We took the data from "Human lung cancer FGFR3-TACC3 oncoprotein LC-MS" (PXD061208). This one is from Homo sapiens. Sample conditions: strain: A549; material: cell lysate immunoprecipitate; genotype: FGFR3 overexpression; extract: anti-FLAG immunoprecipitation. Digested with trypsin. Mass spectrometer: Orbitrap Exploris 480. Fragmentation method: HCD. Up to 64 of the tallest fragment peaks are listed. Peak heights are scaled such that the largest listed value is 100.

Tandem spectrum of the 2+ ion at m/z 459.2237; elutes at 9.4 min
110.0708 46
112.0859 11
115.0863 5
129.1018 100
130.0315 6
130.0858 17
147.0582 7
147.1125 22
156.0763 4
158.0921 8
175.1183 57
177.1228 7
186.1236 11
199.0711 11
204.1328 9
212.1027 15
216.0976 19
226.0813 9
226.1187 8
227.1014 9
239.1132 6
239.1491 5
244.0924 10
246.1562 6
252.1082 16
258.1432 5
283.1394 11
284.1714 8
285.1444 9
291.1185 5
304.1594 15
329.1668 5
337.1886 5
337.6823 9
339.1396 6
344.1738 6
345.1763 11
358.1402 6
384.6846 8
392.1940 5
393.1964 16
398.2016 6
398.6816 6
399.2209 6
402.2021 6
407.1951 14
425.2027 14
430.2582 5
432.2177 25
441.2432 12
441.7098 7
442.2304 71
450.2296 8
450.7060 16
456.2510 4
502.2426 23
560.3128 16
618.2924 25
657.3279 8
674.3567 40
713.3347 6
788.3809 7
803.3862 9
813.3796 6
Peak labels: imm R-NH3 at 112.0859, y1-NH3 at 158.0921, y1 at 175.1183, a2 at 216.0976, b2-H2O at 226.0813, b2 at 244.0924, y2 at 304.1594, y5-NH3++ at 329.1668, y5++ at 337.6823, y6-H2O++ at 393.1964, y6++ at 402.2021, y3 at 432.2177, prec-NH3++ at 450.7060, y4 at 560.3128, y5-NH3 at 657.3279, y5 at 674.3567
Peptide call: NENKQER (high)
Precursor error: -3.7 ppm; Share of listed intensity explained: 30%; Bond coverage: 6 of 6; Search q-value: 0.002; Source protein: Splicing factor U2AF 65 kDa subunit (U2AF2, P26368); Protein's organism: Homo sapiens; Measured neutral mass: 916.433 Da; Specificity: one end was not made by the enzyme